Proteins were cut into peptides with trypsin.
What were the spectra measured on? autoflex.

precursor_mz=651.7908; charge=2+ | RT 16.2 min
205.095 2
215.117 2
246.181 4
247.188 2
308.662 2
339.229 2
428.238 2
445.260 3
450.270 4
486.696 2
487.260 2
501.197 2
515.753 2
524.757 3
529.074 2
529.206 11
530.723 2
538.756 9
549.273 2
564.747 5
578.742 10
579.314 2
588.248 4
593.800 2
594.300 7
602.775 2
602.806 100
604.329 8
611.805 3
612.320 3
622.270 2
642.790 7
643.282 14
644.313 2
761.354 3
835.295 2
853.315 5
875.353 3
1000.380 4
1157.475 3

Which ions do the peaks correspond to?
246.181 y2 +VK
450.270 y4 +FG
579.314 y5 +E
875.353 y7 +S(+79.97)E
428.238 b3 +RRD
853.315 b6 +S(+79.97)EE
1000.380 b7 +F
529.206 b8(2+) +G
578.742 b9(2+) +V
486.696 y8-H2O(2+)
524.757 y9-H3PO4(2+)
564.747 y9-H2O(2+)
835.295 b6-H2O
602.806 p-H3PO4(2+)
642.790 p-H2O(2+)
643.282 p-NH3(2+)
205.095 int FG

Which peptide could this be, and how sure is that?
RRDS(+79.97)EEFGVK, probability 99%